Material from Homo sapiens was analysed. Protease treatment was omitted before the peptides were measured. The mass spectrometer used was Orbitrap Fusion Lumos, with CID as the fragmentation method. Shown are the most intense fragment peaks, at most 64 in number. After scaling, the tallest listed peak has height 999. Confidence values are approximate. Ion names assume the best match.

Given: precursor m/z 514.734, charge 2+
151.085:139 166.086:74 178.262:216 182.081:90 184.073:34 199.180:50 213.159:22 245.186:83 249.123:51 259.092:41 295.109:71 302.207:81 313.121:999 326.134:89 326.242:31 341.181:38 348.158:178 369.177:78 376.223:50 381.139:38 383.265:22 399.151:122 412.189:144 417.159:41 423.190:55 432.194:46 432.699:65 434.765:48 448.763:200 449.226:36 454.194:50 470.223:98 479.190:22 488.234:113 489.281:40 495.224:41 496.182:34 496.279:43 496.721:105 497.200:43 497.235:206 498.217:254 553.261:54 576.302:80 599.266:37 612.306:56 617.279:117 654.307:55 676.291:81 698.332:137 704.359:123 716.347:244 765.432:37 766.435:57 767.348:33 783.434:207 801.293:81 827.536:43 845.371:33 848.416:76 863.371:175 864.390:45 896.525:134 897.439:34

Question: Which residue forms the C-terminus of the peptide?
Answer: Phenylalanine, F.

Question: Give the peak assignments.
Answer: y1 +F (166.086), y2 +M[Oxidation] (313.121), y3 +V (412.189), y5 +VT (612.306), b2 +EE (259.092), b4 +SA (417.159), b6 +VT (617.279), b7 +V (716.347), b8 +M[Oxidation] (863.371), y2-CH4SO (249.123), y2-H2O (295.109), y4-H2O (495.224), b4-H2O (399.151), b5-H2O (498.217), b6-H2O (599.266), b7-H2O (698.332), b8-H2O (845.371), internal-TVM[Oxidation] (348.158)

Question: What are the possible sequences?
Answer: {"EESAVTVM[Oxidation]F": "99%"}

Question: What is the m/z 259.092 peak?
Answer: At m/z 259.092 the ion is b2, which denotes the first 2 residues (EE), charge 1+.

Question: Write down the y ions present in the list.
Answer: y1, y2, y3 and y5.